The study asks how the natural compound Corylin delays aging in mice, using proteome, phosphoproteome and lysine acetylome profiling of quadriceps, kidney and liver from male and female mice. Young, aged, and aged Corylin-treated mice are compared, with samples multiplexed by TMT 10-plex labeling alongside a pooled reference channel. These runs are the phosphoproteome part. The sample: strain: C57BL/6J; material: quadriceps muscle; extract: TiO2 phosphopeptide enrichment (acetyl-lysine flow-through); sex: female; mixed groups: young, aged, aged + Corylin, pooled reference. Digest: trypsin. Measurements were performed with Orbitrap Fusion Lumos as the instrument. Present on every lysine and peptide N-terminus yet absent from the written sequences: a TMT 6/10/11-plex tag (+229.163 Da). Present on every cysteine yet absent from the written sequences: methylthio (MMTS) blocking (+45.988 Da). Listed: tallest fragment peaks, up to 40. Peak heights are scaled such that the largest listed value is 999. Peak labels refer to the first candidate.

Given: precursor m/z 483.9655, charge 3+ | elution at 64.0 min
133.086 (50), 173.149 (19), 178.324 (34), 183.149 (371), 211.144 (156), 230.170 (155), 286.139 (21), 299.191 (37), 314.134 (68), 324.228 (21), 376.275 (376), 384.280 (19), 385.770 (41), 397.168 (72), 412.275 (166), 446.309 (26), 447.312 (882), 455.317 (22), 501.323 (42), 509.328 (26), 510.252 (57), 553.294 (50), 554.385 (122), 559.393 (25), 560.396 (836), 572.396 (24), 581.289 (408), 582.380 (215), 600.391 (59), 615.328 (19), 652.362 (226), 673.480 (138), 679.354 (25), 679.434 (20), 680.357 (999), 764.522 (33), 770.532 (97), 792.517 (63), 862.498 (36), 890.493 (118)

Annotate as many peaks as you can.
376.275 y(1)
447.312 y(2)
560.396 y(3)
673.480 y(4)
770.532 y(5)
385.770 y(5)^2
397.168 b(1)
510.252 b(2)
581.289 b(3)
680.357 b(4)
890.493 b(6)
412.275 b(2)-98
582.380 b(4)-98
679.434 b(5)-98
792.517 b(6)-98
553.294 a(3)
652.362 a(4)
862.498 a(6)
183.149 internal PI-28
211.144 internal PI
324.228 internal PII
230.170 tag ion

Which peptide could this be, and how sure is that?
S[+79.9663]LAVPIIAK
Estimated confidence: secure

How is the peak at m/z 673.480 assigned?
That peak, m/z 673.480, is y(4): the last 4 residues (IIAK), charge 1+.